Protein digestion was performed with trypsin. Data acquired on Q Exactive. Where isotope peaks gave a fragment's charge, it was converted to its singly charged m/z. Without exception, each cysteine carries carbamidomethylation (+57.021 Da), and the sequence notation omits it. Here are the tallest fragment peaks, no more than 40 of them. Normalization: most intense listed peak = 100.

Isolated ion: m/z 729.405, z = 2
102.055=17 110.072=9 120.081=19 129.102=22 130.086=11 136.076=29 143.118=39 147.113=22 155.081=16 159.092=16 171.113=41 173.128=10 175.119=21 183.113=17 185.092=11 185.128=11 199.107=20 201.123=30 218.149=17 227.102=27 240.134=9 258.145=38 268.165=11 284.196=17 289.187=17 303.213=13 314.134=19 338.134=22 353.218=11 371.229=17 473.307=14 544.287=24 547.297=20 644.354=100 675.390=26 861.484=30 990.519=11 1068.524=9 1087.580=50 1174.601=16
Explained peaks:
147.113 y1 +K
218.149 y2 +A
289.187 y3 +A
473.307 y5 +AI
675.390 y7 +MA
861.484 y9 +SV
990.519 y10 +E
1087.580 y11 +P
544.287 y11 2+
1174.601 y12 +S
644.354 y13 2+ +I
171.113 b2 +LG
284.196 b3 +I
371.229 b4 +S
129.102 y1-H2O
130.086 y1-NH3
201.123 y2-NH3
353.218 b4-H2O
143.118 a2
185.092 SP internal
185.128 AI internal
199.107 PE-CO internal
227.102 PE internal
240.134 GIS-H2O internal
258.145 GIS internal
314.134 SPE internal
102.055 Imm-E
Best match: LGISPESVMAAIAAK
Probability correct: 99%
Calculated mass: 1456.7960 Da
Share of listed intensity explained: 76%
Cleavages seen: 10 of 14
Observed mass: 1456.795 Da